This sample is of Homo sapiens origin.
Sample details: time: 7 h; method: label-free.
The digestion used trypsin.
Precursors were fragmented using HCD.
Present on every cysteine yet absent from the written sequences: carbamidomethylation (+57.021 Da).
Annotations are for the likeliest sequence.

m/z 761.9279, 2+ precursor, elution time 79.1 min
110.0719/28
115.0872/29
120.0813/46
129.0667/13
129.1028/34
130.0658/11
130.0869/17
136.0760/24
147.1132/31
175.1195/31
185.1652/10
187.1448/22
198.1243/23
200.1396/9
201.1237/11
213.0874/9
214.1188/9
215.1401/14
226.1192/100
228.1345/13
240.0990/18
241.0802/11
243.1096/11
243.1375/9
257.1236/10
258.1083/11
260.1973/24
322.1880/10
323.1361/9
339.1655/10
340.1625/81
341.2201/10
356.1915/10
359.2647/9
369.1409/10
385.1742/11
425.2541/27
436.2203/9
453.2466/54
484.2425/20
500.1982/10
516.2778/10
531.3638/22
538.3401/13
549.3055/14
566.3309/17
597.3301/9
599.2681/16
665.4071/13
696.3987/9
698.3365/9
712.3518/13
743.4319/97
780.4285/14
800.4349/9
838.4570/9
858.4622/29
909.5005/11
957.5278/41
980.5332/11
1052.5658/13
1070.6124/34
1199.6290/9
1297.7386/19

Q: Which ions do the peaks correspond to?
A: 147.1132 = y1, 260.1973 = y2, 359.2647 = y3, 743.4319 = y7, 858.4622 = y8, 957.5278 = y9, 1070.6124 = y10, 1297.7386 = y12, 226.1192 = b2, 340.1625 = b3, 453.2466 = b4, 566.3309 = b5, 780.4285 = b7, 129.1028 = y1-H2O, 130.0869 = y1-NH3, 323.1361 = b3-NH3, 436.2203 = b4-NH3, 549.3055 = b5-NH3, 198.1243 = a2, 425.2541 = a4, 538.3401 = a5, 200.1396 = int(NL-CO), 213.0874 = int(DP), 228.1345 = int(NL), 243.1096 = int(QN), 341.2201 = int(NLL), 356.1915 = int(QNL), 385.1742 = int(PDTA), 484.2425 = int(PDTAV), 597.3301 = int(PDTAVL)

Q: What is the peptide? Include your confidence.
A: PQNLLVDPDTAVLK (almost certain)

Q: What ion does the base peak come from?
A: m/z 226.1192 = b2; the first 2 residues (PQ), charge 1+.

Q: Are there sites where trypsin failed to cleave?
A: Count: 0.

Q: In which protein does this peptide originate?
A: Glycogen synthase kinase-3 alpha (GSK3A, P49840), residues 247 to 260.